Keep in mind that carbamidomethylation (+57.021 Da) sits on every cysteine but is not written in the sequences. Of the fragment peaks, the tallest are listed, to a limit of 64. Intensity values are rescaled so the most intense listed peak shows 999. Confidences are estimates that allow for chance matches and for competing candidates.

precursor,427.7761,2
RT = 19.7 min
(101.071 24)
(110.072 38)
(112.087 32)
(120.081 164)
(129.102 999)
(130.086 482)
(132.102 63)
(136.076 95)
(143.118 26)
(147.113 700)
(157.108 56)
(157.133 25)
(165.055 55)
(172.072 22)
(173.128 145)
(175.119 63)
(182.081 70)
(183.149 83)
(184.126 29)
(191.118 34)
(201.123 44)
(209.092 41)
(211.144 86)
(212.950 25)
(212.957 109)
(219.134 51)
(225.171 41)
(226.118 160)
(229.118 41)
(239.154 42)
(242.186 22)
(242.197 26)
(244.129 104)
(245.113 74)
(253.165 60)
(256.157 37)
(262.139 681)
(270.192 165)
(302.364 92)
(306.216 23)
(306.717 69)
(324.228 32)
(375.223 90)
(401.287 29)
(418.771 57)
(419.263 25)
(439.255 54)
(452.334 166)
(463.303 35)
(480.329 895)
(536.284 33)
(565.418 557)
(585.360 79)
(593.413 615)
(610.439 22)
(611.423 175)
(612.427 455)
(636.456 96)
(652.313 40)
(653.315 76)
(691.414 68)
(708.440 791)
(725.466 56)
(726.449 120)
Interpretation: RLPLIDK
Match confidence: 98%
Elemental formula: C39H71N11O10
Calculated mass: 853.5385 Da
Error: -1.0 ppm
Observed mass: 853.538 Da
Assignments:
112.087,imm. R-NH3
129.102,y1-H2O
130.086,y1-NH3
147.113,y1
183.149,internal LP-CO
201.123,internal ID-CO
211.144,internal LP
229.118,internal ID
242.197,a2
244.129,y2-H2O
245.113,y2-NH3
253.165,b2-NH3
262.139,y2
270.192,b2
324.228,internal LPL
375.223,y3
418.771,precursor-H2O²⁺
419.263,precursor-NH3²⁺
439.255,internal PLID
452.334,a4
463.303,b4-NH3
480.329,b4
565.418,a5
585.360,y5
593.413,b5
691.414,b6-NH3
708.440,b6

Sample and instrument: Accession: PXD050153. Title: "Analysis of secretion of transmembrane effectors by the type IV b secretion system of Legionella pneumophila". The sample derives from Legionella pneumophila. Digested with trypsin. Mass spectrometer Q Exactive, fragmentation HCD.